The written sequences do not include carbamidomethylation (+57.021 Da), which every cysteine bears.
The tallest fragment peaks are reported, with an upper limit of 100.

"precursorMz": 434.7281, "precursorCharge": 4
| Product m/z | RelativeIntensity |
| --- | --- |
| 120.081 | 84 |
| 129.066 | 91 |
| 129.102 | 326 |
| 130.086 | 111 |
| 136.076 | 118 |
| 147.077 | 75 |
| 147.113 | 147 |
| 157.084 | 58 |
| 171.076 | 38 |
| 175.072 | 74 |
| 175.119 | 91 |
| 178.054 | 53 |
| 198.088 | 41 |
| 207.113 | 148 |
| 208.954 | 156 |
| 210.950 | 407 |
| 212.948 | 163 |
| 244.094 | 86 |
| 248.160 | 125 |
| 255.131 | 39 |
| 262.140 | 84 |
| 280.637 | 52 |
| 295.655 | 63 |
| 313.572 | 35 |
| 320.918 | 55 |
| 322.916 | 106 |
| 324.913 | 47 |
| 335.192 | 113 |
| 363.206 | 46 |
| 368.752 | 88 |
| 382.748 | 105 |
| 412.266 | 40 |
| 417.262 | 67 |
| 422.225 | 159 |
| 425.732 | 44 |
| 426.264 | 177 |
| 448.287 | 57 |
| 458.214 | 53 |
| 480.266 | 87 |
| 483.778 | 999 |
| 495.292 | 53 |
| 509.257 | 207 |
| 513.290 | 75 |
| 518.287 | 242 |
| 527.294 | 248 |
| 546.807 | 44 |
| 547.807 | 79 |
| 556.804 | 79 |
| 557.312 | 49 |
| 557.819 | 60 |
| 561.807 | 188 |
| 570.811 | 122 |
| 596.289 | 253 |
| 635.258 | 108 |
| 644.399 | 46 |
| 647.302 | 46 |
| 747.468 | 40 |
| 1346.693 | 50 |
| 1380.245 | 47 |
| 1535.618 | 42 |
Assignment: QRRPLISDSSSSSSTK
Assignment confidence: 99%
Modified residues: none; Molecular formula: C69H122N24O28; Intensity explained: 55%; Bond coverage: 10 of 15; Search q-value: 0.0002; Precursor neutral mass: 1734.883 Da; Stretches of unproven order: Q1-I6
Ion assignments: 483.78 (b8++); 129.10 (y1-H2O); 596.29 (y6); 527.29 (b9++); 518.29 (b9-H2O++); 509.26 (y5); 561.81 (b10-H2O++); 426.26 (b7++); 422.23 (y4); 147.11 (y1); 248.16 (y2); 570.81 (b10++); 335.19 (y3); 130.09 (y1-NH3); 382.75 (b6++); 147.08 (int. SS-CO); 175.07 (int. SS); 417.26 (b7-H2O++); 747.47 (b6-NH3); 255.13 (y5++)

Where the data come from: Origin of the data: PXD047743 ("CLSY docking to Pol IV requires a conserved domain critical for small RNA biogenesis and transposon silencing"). The sample comes from Arabidopsis thaliana. Flower tissue immunoprecipitation, methanol/ammonium acetate precipitation, reduction, alkylation, trypsin digestion; Easy-nanoLC-1000 coupled to Q-Exactive Plus, data-dependent acquisition, 160 min gradient. Recorded for this sample: material: flowers, immunoprecipitated. Digestion enzyme: trypsin.